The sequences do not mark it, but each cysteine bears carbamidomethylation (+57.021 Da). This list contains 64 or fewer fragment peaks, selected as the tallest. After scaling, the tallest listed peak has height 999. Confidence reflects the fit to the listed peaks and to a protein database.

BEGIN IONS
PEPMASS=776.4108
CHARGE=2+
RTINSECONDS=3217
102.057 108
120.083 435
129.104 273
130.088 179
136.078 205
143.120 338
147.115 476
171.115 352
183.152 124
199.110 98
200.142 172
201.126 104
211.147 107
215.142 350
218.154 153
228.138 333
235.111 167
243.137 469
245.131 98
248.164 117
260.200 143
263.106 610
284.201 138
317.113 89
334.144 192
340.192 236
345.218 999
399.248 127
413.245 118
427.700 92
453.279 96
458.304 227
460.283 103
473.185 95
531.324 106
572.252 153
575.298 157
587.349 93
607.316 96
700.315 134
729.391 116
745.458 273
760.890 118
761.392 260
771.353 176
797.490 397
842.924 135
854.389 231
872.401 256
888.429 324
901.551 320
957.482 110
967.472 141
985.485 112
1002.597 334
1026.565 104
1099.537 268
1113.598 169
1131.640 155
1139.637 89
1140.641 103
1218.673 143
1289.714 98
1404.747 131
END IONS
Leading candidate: FDASETGVTLAAELK (0.99)
Precursor mass error: +15.6 ppm
Share of listed intensity explained: 32%
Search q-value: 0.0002
Protein match: 3-oxoacyl-[acyl-carrier-protein] synthase 2 (fabF, A0A2R7ZZI3)
Position in protein: 39-53
Measured neutral mass: 1550.807 Da
Order not shown by the fragments: G7-V8, T9-L10, A12-E13
Fragment annotation:
102.057: E immonium
120.083: F immonium
129.104: y1-H2O
130.088: y1-NH3
147.115: y1
235.111: a2
260.200: y2
263.106: b2
334.144: b3
460.283: y4
531.324: y5
745.458: y7
901.551: y9
1002.597: y10
1131.640: y11
1218.673: y12
1289.714: y13
1404.747: y14

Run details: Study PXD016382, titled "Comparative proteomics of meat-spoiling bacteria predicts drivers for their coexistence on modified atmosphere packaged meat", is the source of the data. The sample: material: bacterial cells; medium: meat simulation medium; time: exponential growth phase. Cleaved with trypsin. The measurements used Q Exactive HF-X as the mass spectrometer and HCD for fragmentation.